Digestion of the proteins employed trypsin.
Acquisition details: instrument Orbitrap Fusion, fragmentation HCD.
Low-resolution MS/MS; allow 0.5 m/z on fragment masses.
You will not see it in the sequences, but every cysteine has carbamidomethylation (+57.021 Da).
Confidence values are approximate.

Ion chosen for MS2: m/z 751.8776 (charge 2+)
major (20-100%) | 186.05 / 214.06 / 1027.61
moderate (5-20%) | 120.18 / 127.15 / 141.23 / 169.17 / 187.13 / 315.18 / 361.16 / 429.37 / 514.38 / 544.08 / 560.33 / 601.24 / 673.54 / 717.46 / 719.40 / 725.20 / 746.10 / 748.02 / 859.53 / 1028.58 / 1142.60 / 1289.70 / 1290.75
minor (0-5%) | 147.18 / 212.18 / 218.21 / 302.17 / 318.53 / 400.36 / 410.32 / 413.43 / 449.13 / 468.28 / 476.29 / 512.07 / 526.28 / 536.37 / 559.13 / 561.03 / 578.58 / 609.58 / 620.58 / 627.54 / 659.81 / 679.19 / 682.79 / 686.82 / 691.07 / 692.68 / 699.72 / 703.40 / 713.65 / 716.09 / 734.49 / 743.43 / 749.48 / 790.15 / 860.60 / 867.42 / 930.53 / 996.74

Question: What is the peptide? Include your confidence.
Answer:
  NVFDPAWLMNPAK (99%)

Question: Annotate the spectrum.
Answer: 120.18 (Imm-F), 147.18 (y1), 186.05 (a2), 214.06 (b2), 218.21 (y2), 315.18 (y3), 361.16 (b3), 429.37 (y4), 476.29 (b4), 514.38 (y9++), 560.33 (y5), 673.54 (y6), 859.53 (y7), 860.60 (y7 isotope), 930.53 (y8), 1027.61 (y9), 1028.58 (y9 isotope), 1142.60 (y10), 1289.70 (y11), 1290.75 (y11 isotope)

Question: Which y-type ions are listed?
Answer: y1, y2, y3, y4, y5, y6, y7, y8, y9, y10 and y11.

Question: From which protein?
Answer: FAD-binding protein (KEC54_04615, A0AAX3WHC2), residues 455 to 467 (other genes whose proteins hold it: 2).